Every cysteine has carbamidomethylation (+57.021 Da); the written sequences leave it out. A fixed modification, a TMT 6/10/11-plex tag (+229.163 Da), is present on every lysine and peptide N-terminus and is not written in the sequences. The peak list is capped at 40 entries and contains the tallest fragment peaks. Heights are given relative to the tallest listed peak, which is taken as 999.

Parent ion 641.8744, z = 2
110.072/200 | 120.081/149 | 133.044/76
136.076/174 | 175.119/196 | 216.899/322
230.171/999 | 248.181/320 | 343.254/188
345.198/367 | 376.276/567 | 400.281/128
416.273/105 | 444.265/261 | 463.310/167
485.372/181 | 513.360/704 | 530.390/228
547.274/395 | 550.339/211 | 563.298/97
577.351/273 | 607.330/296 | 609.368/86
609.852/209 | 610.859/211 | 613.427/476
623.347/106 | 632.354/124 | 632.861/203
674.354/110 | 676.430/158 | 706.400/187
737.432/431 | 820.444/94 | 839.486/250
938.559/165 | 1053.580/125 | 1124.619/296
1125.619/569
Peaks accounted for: 376.276 y1, 463.310 y2, 577.351 y3, 676.430 y4, 839.486 y5, 938.559 y6, 345.198 b1, 444.265 b2, 607.330 b3, 706.400 b4, 820.444 b5, 416.273 a2, 632.861 precursor-H2O^2, 136.076 Y immonium, 230.171 whole tag
Ranking:
1. DVYVNSK: 99%
Elemental formula: C52[13C]8H97N11[15N]2O17 | Mass error: +0.6 ppm | Intensity explained: 41% | Observed mass: 1281.734 Da | Residues whose order the peaks leave open: none

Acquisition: This one is from Rattus norvegicus. The protein sample was treated with trypsin for digestion. The instrument in this experiment was Q Exactive HF; ions were fragmented by HCD.